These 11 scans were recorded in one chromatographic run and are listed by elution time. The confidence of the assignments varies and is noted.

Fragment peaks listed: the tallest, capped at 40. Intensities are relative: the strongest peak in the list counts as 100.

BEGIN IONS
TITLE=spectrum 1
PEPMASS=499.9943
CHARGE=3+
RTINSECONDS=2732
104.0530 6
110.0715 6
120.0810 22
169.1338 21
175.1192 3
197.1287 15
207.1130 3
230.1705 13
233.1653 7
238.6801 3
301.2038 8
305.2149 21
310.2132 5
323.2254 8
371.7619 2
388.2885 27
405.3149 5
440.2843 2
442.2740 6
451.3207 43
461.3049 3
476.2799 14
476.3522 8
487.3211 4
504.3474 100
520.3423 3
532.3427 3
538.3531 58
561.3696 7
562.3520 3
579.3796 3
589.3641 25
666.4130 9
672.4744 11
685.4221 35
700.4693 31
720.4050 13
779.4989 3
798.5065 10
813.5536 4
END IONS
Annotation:
immonium F: 120.0810
int(PV-CO): 169.1338
int(PV): 197.1287
b3++: 301.2038
intact tag: 305.2149
int(PVL): 310.2132
a1: 405.3149
y5-H2O++: 440.2843
y1: 451.3207
a2: 476.3522
b2-NH3: 487.3211
b2: 504.3474
y2-H2O: 520.3423
y2: 538.3531
a4: 672.4744
y3: 685.4221
b4: 700.4693
y4: 798.5065
b5: 813.5536
Call: K[+304.2071]APVLFSK[+304.2071]
Certainty: 60%
Competing matches: [+304.2071]-KAPVLFSK[+304.2071] (prob. 35%)
These differ only in where the modification sits.
Organism: Mus musculus; Neutral mass: 1496.961 Da

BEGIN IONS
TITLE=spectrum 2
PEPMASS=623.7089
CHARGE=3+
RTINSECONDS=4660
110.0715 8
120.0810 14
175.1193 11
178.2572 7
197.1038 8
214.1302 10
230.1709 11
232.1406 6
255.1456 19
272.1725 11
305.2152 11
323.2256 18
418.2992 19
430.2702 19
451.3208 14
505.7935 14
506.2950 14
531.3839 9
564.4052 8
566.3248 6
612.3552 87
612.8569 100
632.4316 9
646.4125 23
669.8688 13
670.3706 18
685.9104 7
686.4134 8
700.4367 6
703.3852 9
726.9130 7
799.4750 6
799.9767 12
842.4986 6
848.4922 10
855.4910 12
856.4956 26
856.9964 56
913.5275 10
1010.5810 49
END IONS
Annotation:
immonium F: 120.0810
y1: 175.1193
int(GR): 214.1302
y2-NH3: 255.1456
y2: 272.1725
intact tag: 305.2152
b1: 418.2992
b5++: 430.2702
y9++: 505.7935
y9++ isotope: 506.2950
b2: 531.3839
y11++: 612.3552
y11++ isotope: 612.8569
b3: 646.4125
y12++: 669.8688
y12++ isotope: 670.3706
b10++: 685.9104
b10++ isotope: 686.4134
y6: 703.3852
b12++: 799.4750
y8: 913.5275
y9: 1010.5810
Call: [+304.2071]-ILN[+0.9840]GRPPLGFLNPR
Certainty: 99%
Calculated mass: 1868.0957 Da; Neutral mass: 1868.105 Da; Residues the ladder does not order: G4-R5, P7-L8, G9-F10, L11-N12

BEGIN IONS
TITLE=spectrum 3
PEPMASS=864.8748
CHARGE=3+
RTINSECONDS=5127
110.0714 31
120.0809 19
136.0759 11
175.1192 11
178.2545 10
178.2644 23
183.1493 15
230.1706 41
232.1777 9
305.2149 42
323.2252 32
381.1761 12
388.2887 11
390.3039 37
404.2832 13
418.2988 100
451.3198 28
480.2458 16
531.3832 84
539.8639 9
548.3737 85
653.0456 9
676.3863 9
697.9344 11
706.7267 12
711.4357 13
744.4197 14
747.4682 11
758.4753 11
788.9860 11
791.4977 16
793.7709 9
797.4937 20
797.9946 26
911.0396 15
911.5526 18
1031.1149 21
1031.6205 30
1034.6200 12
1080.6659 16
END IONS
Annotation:
immonium Y: 136.0759
intact tag: 305.2149
int(PPGE): 381.1761
a1: 390.3039
b1: 418.2988
y1: 451.3198
int(PPGEV): 480.2458
b2: 531.3832
y2: 548.3737
y3: 711.4357
int(PLK[+304.2071]D): 758.4753
y8++: 791.4977
b6: 911.5526
y13++: 1031.1149
y13++ isotope: 1031.6205
int(PLK[+304.2071]DLY): 1034.6200
Call: [+304.2071]-ILPPGEVPLK[+304.2071]DLYPK[+304.2071] via the M+1 peak
Certainty: 99%
Calculated mass: 2590.5920 Da; Organism: Mus musculus; Neutral mass: 2591.603 Da (M+1 peak); Residues the ladder does not order: P3-E6, P8-L12

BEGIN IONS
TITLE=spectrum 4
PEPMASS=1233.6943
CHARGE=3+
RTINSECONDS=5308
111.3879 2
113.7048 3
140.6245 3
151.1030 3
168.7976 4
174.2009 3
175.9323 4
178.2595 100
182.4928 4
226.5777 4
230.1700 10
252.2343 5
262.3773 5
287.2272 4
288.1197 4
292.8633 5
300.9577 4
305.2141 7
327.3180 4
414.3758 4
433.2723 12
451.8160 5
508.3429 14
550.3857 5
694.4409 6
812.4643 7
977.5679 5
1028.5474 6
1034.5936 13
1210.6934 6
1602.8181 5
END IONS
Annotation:
intact tag: 305.2141
b1: 433.2723
y2: 508.3429
y4: 694.4409
b4: 812.4643
y6: 977.5679
b6: 1028.5474
y7: 1034.5936
Call: [+304.2071]-QHEITDGEITSK[+304.2071]PM[+15.9949]VLFLGPWSVGK[+304.2071] via the M+1 peak
Certainty: 80%
Competing matches: [+304.2071]-QHEITDGEITSK[+304.2071]P[+15.9949]MVLFLGPWSVGK[+304.2071] via the M+1 peak (prob. 10%)
These differ only in where the modification sits.
Organism: Mus musculus; Neutral mass: 3698.061 Da (M+1 peak)

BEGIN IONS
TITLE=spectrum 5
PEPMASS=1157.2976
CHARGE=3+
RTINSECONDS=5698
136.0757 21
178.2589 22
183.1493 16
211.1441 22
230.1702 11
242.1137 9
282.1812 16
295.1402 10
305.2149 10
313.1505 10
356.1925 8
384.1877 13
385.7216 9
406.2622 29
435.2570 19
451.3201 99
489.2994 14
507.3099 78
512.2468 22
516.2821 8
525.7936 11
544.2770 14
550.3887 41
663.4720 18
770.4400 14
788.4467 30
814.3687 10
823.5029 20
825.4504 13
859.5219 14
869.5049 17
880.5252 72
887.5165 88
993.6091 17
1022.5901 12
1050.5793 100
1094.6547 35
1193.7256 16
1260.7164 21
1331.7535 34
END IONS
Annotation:
immonium Y: 136.0757
int(PL-CO): 183.1493
int(PL): 211.1441
int(PGS): 242.1137
int(PLA): 282.1812
intact tag: 305.2149
int(APGS): 313.1505
int(PGSAA): 384.1877
b1: 406.2622
y1: 451.3201
b2-H2O: 489.2994
b2: 507.3099
int(PGSAAQ): 512.2468
int(PPSVY): 544.2770
y2: 550.3887
y3: 663.4720
b5-H2O: 770.4400
b5: 788.4467
y4: 823.5029
a6: 859.5219
b6-H2O: 869.5049
y5: 880.5252
b6: 887.5165
y6: 993.6091
a7: 1022.5901
b7: 1050.5793
y7: 1094.6547
y8: 1193.7256
b9: 1260.7164
b10: 1331.7535
Call: [+304.2071]-TTPPSVYPLAPGSAAQTNSMVTLGC[+57.0215]LVK[+304.2071] via the M+1 peak
Certainty: 90%
Competing matches: [+304.2071]-TTPPSVYPLAPGSAAQTN[+0.9840]SMVTLGC[+57.0215]LVK[+304.2071] (prob. 5%)
A deamidated peptide is hard to tell from a heavier isotope of the unmodified one.
Calculated mass: 3467.8653 Da; Neutral mass: 3468.871 Da (M+1 peak); Residues the ladder does not order: P3-S5, P8-L9, P11-M20

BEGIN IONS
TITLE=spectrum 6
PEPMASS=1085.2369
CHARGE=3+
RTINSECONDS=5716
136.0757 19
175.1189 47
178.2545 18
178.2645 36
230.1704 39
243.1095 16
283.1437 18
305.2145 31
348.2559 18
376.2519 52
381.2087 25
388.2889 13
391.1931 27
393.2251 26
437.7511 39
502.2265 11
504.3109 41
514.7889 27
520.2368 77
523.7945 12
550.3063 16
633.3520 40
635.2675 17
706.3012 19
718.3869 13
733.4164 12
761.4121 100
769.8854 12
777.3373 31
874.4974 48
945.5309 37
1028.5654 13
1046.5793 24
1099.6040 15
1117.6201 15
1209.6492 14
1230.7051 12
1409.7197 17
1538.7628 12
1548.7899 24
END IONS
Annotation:
y1: 175.1189
int(QN): 243.1095
intact tag: 305.2145
a1: 348.2559
b1: 376.2519
y3: 391.1931
y4-H2O: 502.2265
b2: 504.3109
y4: 520.2368
b3: 633.3520
y5: 635.2675
y6: 706.3012
a4: 733.4164
b4: 761.4121
y11++: 769.8854
y7: 777.3373
b5: 874.4974
b6: 945.5309
b7-H2O: 1028.5654
b7: 1046.5793
b8-H2O: 1099.6040
b8: 1117.6201
y8: 1209.6492
b9: 1230.7051
y10: 1409.7197
y11: 1538.7628
Call: [+304.2071]-AQEQLATALQNLEEAEK[+304.2071]AADESER via the M+1 peak
Certainty: 98%
Calculated mass: 3251.6767 Da; Organism: Mus musculus; Neutral mass: 3252.689 Da (M+1 peak); Residues the ladder does not order: Q10-E13, A15-E16, S22-E23

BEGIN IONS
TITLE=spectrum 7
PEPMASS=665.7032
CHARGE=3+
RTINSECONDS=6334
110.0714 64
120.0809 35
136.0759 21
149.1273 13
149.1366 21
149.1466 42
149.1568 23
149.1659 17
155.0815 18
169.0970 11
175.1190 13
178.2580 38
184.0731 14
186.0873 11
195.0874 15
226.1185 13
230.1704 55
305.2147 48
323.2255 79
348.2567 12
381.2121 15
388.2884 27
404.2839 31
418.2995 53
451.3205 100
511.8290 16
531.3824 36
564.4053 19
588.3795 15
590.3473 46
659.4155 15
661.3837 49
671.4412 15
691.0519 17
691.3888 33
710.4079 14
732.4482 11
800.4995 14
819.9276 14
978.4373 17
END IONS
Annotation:
y1: 175.1190
y3-NH3++: 195.0874
intact tag: 305.2147
b1: 418.2995
b2: 531.3824
b4-H2O: 800.4995
y8: 978.4373
Call: [+304.2071]-LLWTVVSEDIQAC[+57.0215]R via the M+1 peak
Certainty: 35%
Competing matches: [+304.2071]-INSLMDEDIAHK[+304.2071] via the M+1 peak (prob. 10%)
More than one peptide fits the precursor and some of the fragments.
Neutral mass: 1994.088 Da (M+1 peak)

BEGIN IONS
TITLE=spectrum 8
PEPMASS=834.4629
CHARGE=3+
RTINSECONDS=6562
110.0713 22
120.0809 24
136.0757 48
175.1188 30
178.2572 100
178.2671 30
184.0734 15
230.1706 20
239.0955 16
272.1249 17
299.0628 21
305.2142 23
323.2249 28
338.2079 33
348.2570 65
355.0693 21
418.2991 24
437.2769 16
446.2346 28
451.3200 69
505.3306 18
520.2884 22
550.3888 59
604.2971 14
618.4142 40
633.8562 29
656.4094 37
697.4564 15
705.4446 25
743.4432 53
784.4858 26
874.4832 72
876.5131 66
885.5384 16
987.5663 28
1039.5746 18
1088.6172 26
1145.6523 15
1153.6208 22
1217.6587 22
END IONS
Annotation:
immonium Y: 136.0757
y1: 175.1188
intact tag: 305.2142
b1: 418.2991
b2: 505.3306
b3: 618.4142
y6: 656.4094
b4: 705.4446
y7: 743.4432
b6: 876.5131
b7: 1039.5746
b8: 1153.6208
Call: [+304.2071]-LSISGNYNLETLM[+15.9949]SPLGITR via the M+2 peak
Certainty: 90%
Calculated mass: 2498.3375 Da; Organism: Mus musculus; Neutral mass: 2500.367 Da (M+2 peak); Residues the ladder does not order: G5-N6, L9-M13, P15-T19

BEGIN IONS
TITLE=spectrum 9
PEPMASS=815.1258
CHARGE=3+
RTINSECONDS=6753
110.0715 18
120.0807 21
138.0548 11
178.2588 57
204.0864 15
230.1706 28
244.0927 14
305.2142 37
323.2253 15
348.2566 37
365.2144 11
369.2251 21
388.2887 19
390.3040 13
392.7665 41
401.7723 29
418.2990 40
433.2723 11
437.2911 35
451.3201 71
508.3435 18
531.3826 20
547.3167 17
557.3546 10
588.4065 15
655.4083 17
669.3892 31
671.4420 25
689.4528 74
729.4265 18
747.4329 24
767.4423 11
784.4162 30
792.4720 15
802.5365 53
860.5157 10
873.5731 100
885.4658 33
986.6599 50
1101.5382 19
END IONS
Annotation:
int(DQ): 244.0927
intact tag: 305.2142
a1: 390.3040
b1: 418.2990
y1: 451.3201
b2: 531.3826
b3: 588.4065
y2: 669.3892
b4-H2O: 671.4420
b4: 689.4528
y3: 784.4162
b5: 802.5365
b6: 873.5731
y4: 885.4658
b7: 986.6599
y6: 1101.5382
Call: [+304.2071]-ILGTLALIDQSETDW[+31.9898]K[+304.2071]
Certainty: 90%
Calculated mass: 2442.3503 Da; Organism: Mus musculus; Neutral mass: 2442.356 Da; Residues the ladder does not order: I8-Q10, S11-E12

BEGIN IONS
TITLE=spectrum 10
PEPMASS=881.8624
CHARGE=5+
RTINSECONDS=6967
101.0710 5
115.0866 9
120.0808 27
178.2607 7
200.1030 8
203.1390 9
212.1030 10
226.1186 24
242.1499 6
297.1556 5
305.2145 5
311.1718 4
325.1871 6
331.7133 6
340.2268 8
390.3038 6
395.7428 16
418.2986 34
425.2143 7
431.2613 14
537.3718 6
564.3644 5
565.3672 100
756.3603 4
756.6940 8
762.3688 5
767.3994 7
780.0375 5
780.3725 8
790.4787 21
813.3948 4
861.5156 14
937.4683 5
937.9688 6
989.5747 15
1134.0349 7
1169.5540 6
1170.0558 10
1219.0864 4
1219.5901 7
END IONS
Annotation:
immonium Q: 101.0710
immonium F: 120.0808
int(QA): 200.1030
y2: 203.1390
int(PN): 212.1030
int(PQ): 226.1186
int(QI): 242.1499
int(PQA): 297.1556
intact tag: 305.2145
int(VPN): 311.1718
a1: 390.3038
b1: 418.2986
int(PQAQ): 425.2143
a2: 537.3718
b2: 565.3672
b4: 790.4787
b5: 861.5156
b6: 989.5747
Call: [+304.2071]-LFPQAQIQTVPNAGHWVHSDK[+304.2071]PQDFMDAVTSFLA via the M+1 peak
Certainty: 55%
Neutral mass: 4404.276 Da (M+1 peak)

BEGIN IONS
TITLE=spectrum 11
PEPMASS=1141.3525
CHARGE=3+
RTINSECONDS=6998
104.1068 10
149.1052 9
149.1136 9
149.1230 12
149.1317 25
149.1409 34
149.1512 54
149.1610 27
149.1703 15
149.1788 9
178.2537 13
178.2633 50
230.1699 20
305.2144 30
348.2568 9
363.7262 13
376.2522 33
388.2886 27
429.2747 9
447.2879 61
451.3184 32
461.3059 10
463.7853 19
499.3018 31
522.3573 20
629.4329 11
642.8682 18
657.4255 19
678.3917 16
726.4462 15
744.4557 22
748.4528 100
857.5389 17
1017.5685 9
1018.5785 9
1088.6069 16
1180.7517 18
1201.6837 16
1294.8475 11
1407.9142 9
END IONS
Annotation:
intact tag: 305.2144
a1: 348.2568
b1: 376.2522
b2-H2O: 429.2747
b2: 447.2879
y1: 451.3184
y2: 522.3573
a4: 629.4329
b4: 657.4255
b5-H2O: 726.4462
b5: 744.4557
y4: 748.4528
b6: 857.5389
b7: 1017.5685
b7 isotope: 1018.5785
b8: 1088.6069
y5: 1180.7517
b9: 1201.6837
Call: [+304.2071]-AAPLSLC[+57.0215]ALTAVDQSVLLLK[+304.2071]PEAK[+304.2071] via the M+1 peak
Certainty: 98%
Calculated mass: 3420.0247 Da; Organism: Mus musculus; Neutral mass: 3421.036 Da (M+1 peak); Residues the ladder does not order: P3-L4, T10-L19, P21-E22

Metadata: The sample derives from Mus musculus. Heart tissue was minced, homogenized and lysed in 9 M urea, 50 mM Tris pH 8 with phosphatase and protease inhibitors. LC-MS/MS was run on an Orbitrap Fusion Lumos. The sample: material: heart. Proteins were subjected to digestion with trypsin. Which instrument and fragmentation? Orbitrap Fusion Lumos and HCD.